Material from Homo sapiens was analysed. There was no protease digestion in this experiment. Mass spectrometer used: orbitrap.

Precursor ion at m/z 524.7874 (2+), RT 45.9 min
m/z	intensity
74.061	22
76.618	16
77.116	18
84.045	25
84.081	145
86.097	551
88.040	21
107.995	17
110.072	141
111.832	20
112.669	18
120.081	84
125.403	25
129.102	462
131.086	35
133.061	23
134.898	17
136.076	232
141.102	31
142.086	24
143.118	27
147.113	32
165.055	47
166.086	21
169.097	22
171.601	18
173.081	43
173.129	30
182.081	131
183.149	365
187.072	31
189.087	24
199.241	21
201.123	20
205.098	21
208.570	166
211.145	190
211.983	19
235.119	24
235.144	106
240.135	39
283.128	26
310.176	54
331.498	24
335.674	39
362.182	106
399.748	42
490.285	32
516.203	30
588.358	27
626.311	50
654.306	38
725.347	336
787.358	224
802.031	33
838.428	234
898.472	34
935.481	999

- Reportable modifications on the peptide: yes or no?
  No, there is none to report.

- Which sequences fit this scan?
  * IPIANTEKY	firm

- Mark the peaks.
  - T immonium, 74.061
- E-H2O immonium, 84.045
- K-NH3 immonium, 84.081
- L/I immonium, 86.097
- Y immonium, 136.076
- y1, 182.081
- a2, 183.149
- b2, 211.145
- y2, 310.176
- PIANTE internal, 626.311
- y5, 654.306
- y6, 725.347
- y7, 838.428
- y8, 935.481

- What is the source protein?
  Cyclin-T2 (CCNT2, O60583), residues 486 to 494.

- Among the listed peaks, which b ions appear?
  b2.

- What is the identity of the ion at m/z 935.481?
  Ion y8 is the peak at m/z 935.481: the last 8 residues (PIANTEKY), charge 1+.

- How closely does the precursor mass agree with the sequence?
  The mass error is +0.2 ppm, as the calculated m/z is 524.7873.